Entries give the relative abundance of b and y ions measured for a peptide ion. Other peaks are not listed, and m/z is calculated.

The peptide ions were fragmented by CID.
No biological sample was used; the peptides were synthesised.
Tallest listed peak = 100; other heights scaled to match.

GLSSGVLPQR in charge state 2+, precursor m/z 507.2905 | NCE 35
171.113=4.00 <b2>
175.119=4.00 <y1>
258.145=6.00 <b3>
303.178=2.00 <y2>
345.177=3.00 <b4>
400.230=100.00 <y3>
402.198=8.00 <b5>
422.238=32.01 <y8++>
478.780=2.00 <y9++>
501.267=10.00 <b6>
513.314=42.99 <y4>
612.383=18.01 <y5>
614.351=60.99 <b7>
669.404=24.00 <y6>
711.404=1.00 <b8>
756.436=13.00 <y7>
839.462=4.00 <b9>
843.468=16.00 <y8>

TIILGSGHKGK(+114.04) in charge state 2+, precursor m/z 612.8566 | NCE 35
215.139=29.00 <b2>
261.156=10.00 <y1>
318.177=9.00 <y2>
328.223=28.00 <b3>
364.196=5.00 <y6++>
390.224=8.00 <b8++>
392.707=18.99 <y7++>
441.307=8.00 <b4>
446.272=20.00 <y3>
449.249=31.01 <y8++>
454.272=5.00 <b9++>
482.782=24.00 <b10++>
498.329=3.00 <b5>
505.791=100.00 <y9++>
562.333=13.00 <y10++>
583.331=18.01 <y4>
585.361=39.99 <b6>
640.353=25.00 <y5>
642.382=5.00 <b7>
727.385=20.00 <y6>
779.441=42.99 <b8>
784.406=87.99 <y7>
897.490=49.00 <y8>
907.536=10.00 <b9>
964.557=6.00 <b10>
1010.574=17.00 <y9>

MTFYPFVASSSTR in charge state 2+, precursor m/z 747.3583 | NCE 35
233.095=2.00 <b2>
363.199=6.00 <y3>
380.164=10.00 <b3>
450.231=5.00 <y4>
476.248=9.00 <y9++>
537.263=10.00 <y5>
543.227=20.00 <b4>
557.780=9.00 <y10++>
608.300=15.00 <y6>
631.314=10.00 <y11++>
640.280=3.00 <b5>
681.838=5.00 <y12++>
707.368=7.00 <y7>
787.348=3.00 <b6>
854.437=4.00 <y8>
886.417=9.00 <b7>
951.489=100.00 <y9>
957.454=5.00 <b8>
1044.486=2.00 <b9>
1114.553=13.00 <y10>
1261.621=9.00 <y11>
1362.669=1.00 <y12>

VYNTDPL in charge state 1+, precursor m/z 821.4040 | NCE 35
263.139=1.00 <b2>
377.182=4.00 <b3>
478.230=4.00 <b4>
559.272=2.00 <y5>
593.257=100.00 <b5>
690.309=1.00 <b6>

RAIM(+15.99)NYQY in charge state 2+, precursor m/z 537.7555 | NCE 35
182.081=21.00 <y1>
228.146=5.00 <b2>
310.140=15.00 <y2>
383.189=18.99 <b6++>
447.219=100.00 <b7++>
473.203=4.00 <y3>
488.265=8.00 <b4>
587.246=2.00 <y4>
602.308=10.00 <b5>
765.371=28.00 <b6>
893.430=52.00 <b7>

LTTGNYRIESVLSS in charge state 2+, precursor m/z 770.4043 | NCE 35
306.166=2.00 <y3>
373.208=1.00 <b4>
405.234=2.00 <y4>
445.751=7.00 <y8++>
487.251=10.00 <b5>
492.266=4.00 <y5>
527.282=11.00 <y9++>
568.291=2.00 <b10++>
584.304=20.00 <y10++>
612.815=1.00 <y11++>
617.825=28.00 <b11++>
621.309=2.00 <y6>
650.314=13.00 <b6>
663.338=5.00 <y12++>
674.367=18.99 <b12++>
713.862=3.00 <y13++>
717.883=11.00 <b13++>
734.393=6.00 <y7>
806.416=2.00 <b7>
890.494=100.00 <y8>
919.500=4.00 <b8>
1048.542=6.00 <b9>
1053.557=87.01 <y9>
1135.574=3.00 <b10>
1167.600=10.00 <y10>
1234.643=14.00 <b11>
1347.727=4.00 <b12>

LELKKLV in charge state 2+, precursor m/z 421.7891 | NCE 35
231.170=7.00 <y2>
242.660=8.00 <b4++>
243.134=54.98 <b2>
244.184=6.00 <y4++>
300.726=18.99 <y5++>
356.218=22.00 <b3>
359.265=12.00 <y3>
363.250=30.00 <b6++>
365.247=13.00 <y6++>
484.313=5.00 <b4>
487.360=18.01 <y4>
600.444=100.00 <y5>
612.408=13.00 <b5>
725.492=17.00 <b6>
729.487=9.00 <y6>